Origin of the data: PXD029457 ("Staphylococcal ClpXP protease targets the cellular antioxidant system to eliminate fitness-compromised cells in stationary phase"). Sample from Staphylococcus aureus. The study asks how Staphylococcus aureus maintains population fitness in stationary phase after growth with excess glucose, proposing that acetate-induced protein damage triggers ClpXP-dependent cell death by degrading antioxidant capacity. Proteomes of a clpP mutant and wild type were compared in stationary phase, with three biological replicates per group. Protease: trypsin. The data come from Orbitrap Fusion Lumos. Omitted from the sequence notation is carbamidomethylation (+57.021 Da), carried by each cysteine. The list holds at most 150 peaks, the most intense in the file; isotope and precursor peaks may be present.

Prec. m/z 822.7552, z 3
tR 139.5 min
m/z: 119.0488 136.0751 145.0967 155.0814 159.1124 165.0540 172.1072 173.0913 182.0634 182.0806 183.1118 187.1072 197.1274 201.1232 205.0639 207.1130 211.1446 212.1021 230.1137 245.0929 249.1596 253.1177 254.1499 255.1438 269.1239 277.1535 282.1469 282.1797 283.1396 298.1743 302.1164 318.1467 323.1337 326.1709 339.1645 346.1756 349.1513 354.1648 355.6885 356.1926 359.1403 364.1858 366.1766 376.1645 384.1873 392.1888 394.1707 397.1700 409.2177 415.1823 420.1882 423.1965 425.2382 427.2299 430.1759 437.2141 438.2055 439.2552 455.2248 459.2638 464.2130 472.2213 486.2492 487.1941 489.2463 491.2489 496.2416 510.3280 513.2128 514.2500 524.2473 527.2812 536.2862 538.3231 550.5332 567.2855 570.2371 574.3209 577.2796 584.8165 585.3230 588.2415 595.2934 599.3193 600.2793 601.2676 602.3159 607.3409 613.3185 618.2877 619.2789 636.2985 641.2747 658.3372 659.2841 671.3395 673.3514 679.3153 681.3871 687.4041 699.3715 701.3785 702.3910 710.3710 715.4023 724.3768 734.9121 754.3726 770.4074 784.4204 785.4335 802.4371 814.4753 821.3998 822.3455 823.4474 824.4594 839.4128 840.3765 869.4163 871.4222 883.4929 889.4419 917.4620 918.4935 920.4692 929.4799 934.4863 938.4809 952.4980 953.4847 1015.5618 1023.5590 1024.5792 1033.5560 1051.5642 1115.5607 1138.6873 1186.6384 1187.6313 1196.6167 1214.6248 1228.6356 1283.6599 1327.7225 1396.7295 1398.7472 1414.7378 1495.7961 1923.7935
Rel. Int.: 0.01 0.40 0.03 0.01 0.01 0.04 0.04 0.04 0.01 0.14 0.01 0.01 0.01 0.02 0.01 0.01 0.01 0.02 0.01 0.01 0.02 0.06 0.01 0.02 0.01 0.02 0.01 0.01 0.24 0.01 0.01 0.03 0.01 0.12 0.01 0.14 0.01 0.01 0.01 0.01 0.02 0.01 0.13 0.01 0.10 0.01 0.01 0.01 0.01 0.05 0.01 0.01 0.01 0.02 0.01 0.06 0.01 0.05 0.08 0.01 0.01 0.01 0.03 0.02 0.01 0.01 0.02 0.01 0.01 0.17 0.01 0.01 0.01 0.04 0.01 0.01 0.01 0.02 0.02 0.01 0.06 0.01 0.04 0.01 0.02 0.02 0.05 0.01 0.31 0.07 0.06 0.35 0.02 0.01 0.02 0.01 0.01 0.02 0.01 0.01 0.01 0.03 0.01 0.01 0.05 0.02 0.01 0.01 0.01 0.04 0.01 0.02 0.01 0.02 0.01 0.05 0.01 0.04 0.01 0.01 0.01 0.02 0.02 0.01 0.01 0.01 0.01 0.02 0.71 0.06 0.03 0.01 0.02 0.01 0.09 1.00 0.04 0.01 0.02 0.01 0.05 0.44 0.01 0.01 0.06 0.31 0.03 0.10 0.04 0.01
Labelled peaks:
136.0751	Imm-Y
145.0967	internal TA-CO
155.0814	internal PG
159.1124	internal SV-CO
173.0913	internal TA
182.0806	y1
183.1118	internal LS-H2O
187.1072	internal SV
197.1274	b2
201.1232	internal LS
205.0639	internal GM[+15.9949]
211.1446	internal PL
212.1021	internal QT-H2O
230.1137	internal QT
245.0929	internal M[+15.9949]P
249.1596	internal LY-CO
253.1177	y2
277.1535	internal LY
283.1396	internal PGQ
298.1743	b3
302.1164	internal GM[+15.9949]P
318.1467	internal LGM[+15.9949]
326.1709	internal PLD
346.1756	internal YLS-H2O
354.1648	y3
359.1403	internal GM[+15.9949]PG
364.1858	internal YLS
384.1873	internal PGQT
415.1823	internal PTTD
425.2382	internal DVPL
430.1759	internal M[+15.9949]PGQ
439.2552	internal PLDL
455.2248	internal PGQTA
464.2130	y4-H2O
496.2416	b5-H2O
514.2500	b5
585.3230	a6
602.3159	internal PLDLY
613.3185	b6
618.2877	y6-H2O
636.2985	y6
710.3710	b7
715.4023	internal PLDLYL
889.4419	y9-CH4SO
920.4692	b9-H2O
938.4809	b9
1033.5560	b10-H2O
1051.5642	b10
1186.6384	a11
1187.6313	a11 M+1
1196.6167	b11-H2O
1214.6248	b11
1327.7225	b12
1396.7295	b13-H2O
1414.7378	b13
1495.7961	b14-H2O
Best hit: VPTTDVPLDLYLSVLGM[+15.9949]PGQTAY
P(correct): 0.99
Alternative assignments: none
Molecular formula: C112H176N24O36S
Monoisotopic mass: 2465.2400 Da
Precursor mass error: +1.5 ppm
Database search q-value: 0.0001
Residues the ladder does not order: V1-P2, T4-D5, L8-D9, V14-M17, P18-Q20